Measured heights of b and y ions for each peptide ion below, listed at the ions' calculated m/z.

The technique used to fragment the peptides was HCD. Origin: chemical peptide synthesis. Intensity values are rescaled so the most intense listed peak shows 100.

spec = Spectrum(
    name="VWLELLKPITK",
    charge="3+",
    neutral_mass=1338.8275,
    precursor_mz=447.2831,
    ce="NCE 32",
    x=[147.1128, 248.1605, 286.1550, 406.7838, 458.2973, 471.3051, 527.8472, 586.3923, 620.8868, 699.4763, 812.5604, 941.6030],
    I=[70, 38, 36, 31, 100, 17, 58, 38, 44, 36, 43, 50],
    assignment=["y1+", "y2+", "b2+", "y7++", "y4+", "y8++", "y9++", "y5+", "y10++", "y6+", "y7+", "y8+"]
)

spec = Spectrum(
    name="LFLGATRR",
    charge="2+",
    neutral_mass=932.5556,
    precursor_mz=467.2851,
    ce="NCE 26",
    x=[175.1190, 261.1598, 280.6668, 337.2088, 374.2438, 410.7430, 503.3049, 560.3263, 673.4104, 759.4512, 820.4788],
    I=[70, 100, 5, 66, 17, 73, 6, 78, 64, 49, 5],
    assignment=["y1+", "b2+", "y5++", "y6++", "b3+", "y7++", "y4+", "y5+", "y6+", "b7+", "y7+"]
)

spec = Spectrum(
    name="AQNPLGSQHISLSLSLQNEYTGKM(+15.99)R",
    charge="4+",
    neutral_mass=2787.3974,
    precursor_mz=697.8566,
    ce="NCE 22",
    x=[175.1190, 200.1030, 314.1459, 411.1987, 467.2305, 507.7373, 523.7725, 524.2827, 567.2885, 571.7666, 581.3042, 608.3185, 623.8306, 628.3086, 665.0106, 671.8246, 728.3666, 736.7075, 755.7146, 771.3818, 771.8827, 793.4093, 796.3948, 825.7602, 828.4247, 863.7745, 871.9407, 928.4827, 997.0122, 1014.4673, 1133.0682, 1133.5698],
    I=[1, 64, 24, 1, 1, 1, 2, 3, 1, 1, 1, 1, 1, 1, 1, 3, 2, 2, 11, 1, 2, 6, 1, 91, 2, 100, 6, 2, 1, 1, 2, 3],
    assignment=["y1+", "b2+", "b3+", "b4+", "b9++", "y8++", "b10++", "b5+", "b11++", "y9++", "b6+", "y5+", "b12++", "y10++", "y17+++", "y11++", "y12++", "y19+++", "y20+++", "y6+", "y13++", "y21+++", "b8+", "y22+++", "y14++", "y23+++", "y15++", "y16++", "y17++", "y8+", "y20++", "b11+"]
)

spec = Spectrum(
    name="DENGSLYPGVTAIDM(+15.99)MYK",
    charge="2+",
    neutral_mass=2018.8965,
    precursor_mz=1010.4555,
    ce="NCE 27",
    x=[147.1128, 359.1198, 416.1412, 503.1732, 588.2520, 702.8305, 703.2789, 779.3206, 887.4001, 988.4478, 1144.5377, 1241.5905, 1404.6538],
    I=[3, 4, 4, 4, 11, 5, 5, 12, 5, 14, 5, 100, 25],
    assignment=["y1+", "b3+", "b4+", "b5+", "y4+", "y12++", "y5+", "b7+", "y7+", "y8+", "y10+", "y11+", "y12+"]
)

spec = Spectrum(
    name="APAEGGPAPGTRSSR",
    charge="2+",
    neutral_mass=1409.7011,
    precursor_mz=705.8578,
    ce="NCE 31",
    x=[169.0972, 175.1190, 240.1343, 369.1768, 464.7516, 493.2623, 521.7731, 586.2944, 621.8129, 651.3097, 670.3393, 928.4959, 1062.5327],
    I=[12, 17, 14, 9, 12, 13, 100, 21, 11, 15, 30, 9, 11],
    assignment=["b2+", "y1+", "b3+", "b4+", "y9++", "y10++", "y11++", "y12++", "y13++", "b8+", "y14++", "y9+", "b12+"]
)

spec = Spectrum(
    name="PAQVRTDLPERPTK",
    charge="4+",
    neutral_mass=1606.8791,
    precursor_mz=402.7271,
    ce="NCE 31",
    x=[147.1128, 169.0972, 243.1414, 248.1605, 251.1608, 276.6663, 297.1557, 345.2133, 364.2085, 384.7036, 404.8947, 420.7505, 421.8983, 437.9175, 441.2456, 454.2492, 480.6037, 487.9318, 501.3144, 504.2827, 554.2933, 606.8384, 630.3569, 632.3439, 656.3726, 720.4019, 727.4097, 768.3999, 840.4938, 881.4839],
    I=[30, 24, 4, 4, 7, 3, 10, 9, 91, 62, 3, 37, 8, 9, 9, 5, 28, 15, 12, 100, 7, 8, 24, 9, 49, 15, 75, 10, 5, 3],
    assignment=["y1+", "b2+", "y6+++", "y2+", "y4++", "b5++", "b3+", "y3+", "y6++", "b7++", "y10+++", "y7++", "b11+++", "y11+++", "b8++", "b12+++", "y12+++", "b13+++", "y4+", "y13+++", "b10++", "y10++", "y5+", "b11++", "y11++", "y12++", "y6+", "b7+", "y7+", "b8+"]
)

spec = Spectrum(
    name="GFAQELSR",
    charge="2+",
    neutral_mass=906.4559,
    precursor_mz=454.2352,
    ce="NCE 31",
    x=[175.1190, 205.0972, 262.1510, 276.1343, 316.6718, 375.2350, 425.7245, 504.2776, 632.3362, 703.3734, 733.3515],
    I=[12, 57, 15, 9, 4, 22, 1, 54, 49, 100, 1],
    assignment=["y1+", "b2+", "y2+", "b3+", "y5++", "y3+", "y7++", "y4+", "y5+", "y6+", "b7+"]
)

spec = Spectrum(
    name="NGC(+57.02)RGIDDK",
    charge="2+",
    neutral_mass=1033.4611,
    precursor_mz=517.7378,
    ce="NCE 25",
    x=[147.1128, 172.0717, 262.1397, 377.1667, 444.6851, 460.7164, 488.2034, 545.2249, 547.2722, 658.3090, 703.3734, 773.3359, 888.3629, 920.4254],
    I=[30, 2, 100, 7, 2, 11, 2, 2, 3, 9, 2, 100, 31, 1],
    assignment=["y1+", "b2+", "y2+", "y3+", "b8++", "y8++", "b4+", "b5+", "y5+", "b6+", "y6+", "b7+", "b8+", "y8+"]
)

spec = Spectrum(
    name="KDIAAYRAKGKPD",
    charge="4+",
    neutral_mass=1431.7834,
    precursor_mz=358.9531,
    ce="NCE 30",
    x=[134.0448, 231.0975, 244.1292, 335.8541, 357.2133, 359.1925, 359.5331, 386.2272, 416.2140, 428.2504, 467.7589, 499.2875, 503.2774, 537.8063, 538.7960, 544.3090, 615.3461, 934.5105],
    I=[2, 100, 15, 5, 32, 2, 3, 7, 6, 10, 40, 1, 55, 1, 36, 2, 2, 1],
    assignment=["y1+", "y2+", "b2+", "y9+++", "b3+", "y3+", "y10+++", "y7++", "y4+", "b4+", "y8++", "b5+", "y9++", "b10++", "y10++", "y5+", "y6+", "y8+"]
)